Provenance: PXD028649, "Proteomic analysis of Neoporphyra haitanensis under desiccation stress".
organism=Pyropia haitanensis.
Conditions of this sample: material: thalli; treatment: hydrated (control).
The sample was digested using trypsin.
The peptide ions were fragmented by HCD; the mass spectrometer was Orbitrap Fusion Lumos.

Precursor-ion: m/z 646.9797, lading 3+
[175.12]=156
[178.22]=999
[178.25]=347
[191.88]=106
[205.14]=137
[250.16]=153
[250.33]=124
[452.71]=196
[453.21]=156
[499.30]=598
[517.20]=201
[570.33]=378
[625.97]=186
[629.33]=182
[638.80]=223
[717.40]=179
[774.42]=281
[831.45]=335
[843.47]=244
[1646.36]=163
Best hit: YGLDATSVGDEGGFAPNIR (prob. 90%)
PTMs: none | Molecular formula: C84H127N23O30 | Calculated monoisotopic mass: 1937.9119 Da | Mass error: +2.8 ppm | Bonds covered: 6 of 18 | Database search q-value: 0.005 | Source protein: Uncharacterized protein (I4F81_006518, A0ACC3C1X4) | Residues: 215-233 | Residues the ladder does not order: Y1-E11, P16-I18
Matched peaks:
y1 175.12
y4 499.30
y4²⁺ 250.16
y5 570.33
y6 717.40
y7 774.42
y8 831.45